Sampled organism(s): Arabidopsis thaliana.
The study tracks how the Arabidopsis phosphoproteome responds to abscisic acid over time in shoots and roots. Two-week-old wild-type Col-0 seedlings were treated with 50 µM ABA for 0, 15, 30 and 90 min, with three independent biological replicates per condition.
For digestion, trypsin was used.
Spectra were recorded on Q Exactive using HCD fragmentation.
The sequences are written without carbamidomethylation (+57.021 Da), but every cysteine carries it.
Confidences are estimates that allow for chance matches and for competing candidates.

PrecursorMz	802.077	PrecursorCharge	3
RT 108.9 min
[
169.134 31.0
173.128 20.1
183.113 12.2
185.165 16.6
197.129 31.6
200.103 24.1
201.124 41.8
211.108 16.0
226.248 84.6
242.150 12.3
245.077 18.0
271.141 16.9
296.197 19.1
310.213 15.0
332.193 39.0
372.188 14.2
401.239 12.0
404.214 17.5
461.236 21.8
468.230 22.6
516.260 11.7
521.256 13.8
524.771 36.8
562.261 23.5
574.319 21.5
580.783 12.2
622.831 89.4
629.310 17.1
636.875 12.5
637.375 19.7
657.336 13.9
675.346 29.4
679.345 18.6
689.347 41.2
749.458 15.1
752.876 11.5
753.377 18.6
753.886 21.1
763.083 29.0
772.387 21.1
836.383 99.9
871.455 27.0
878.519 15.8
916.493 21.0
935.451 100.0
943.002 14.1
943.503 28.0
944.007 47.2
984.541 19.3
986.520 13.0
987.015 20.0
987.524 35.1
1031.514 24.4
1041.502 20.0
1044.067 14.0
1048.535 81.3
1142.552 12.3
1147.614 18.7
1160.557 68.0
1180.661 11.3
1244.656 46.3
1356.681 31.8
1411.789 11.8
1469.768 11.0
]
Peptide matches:
1. AAGATW[Trp->Kynurenin]IQLDEPVLVM[Oxidation]DLEGQK (90%)
PTMs: oxidation to kynurenine on W6 and oxidation on M16 | Theoretical neutral mass: 2403.1992 Da | Backbone bonds with an ion: 16 of 21 | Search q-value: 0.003 | Neutral mass: 2403.209 Da
Ion assignments: 169.134 is internal-PV-CO, 197.129 is internal-PV, 200.103 is b3, 242.150 is internal-IQ, 245.077 is internal-DE, 271.141 is b4, 310.213 is internal-PVL, 332.193 is y3, 372.188 is b5, 461.236 is y4, 468.230 is y8²⁺, 516.260 is y9-NH3²⁺, 524.771 is y9²⁺, 562.261 is b6, 574.319 is y5, 622.831 is y11²⁺, 657.336 is b7-H2O, 675.346 is b7, 689.347 is y6, 772.387 is y7-CH4SO, 836.383 is y7, 871.455 is y8-CH4SO, 916.493 is b9, 935.451 is y8, 984.541 is y9-CH4SO, 1031.514 is b10, 1048.535 is y9, 1142.552 is b11-H2O, 1147.614 is y10, 1160.557 is b11, 1180.661 is y11-CH4SO, 1244.656 is y11, 1356.681 is b13, 1469.768 is b14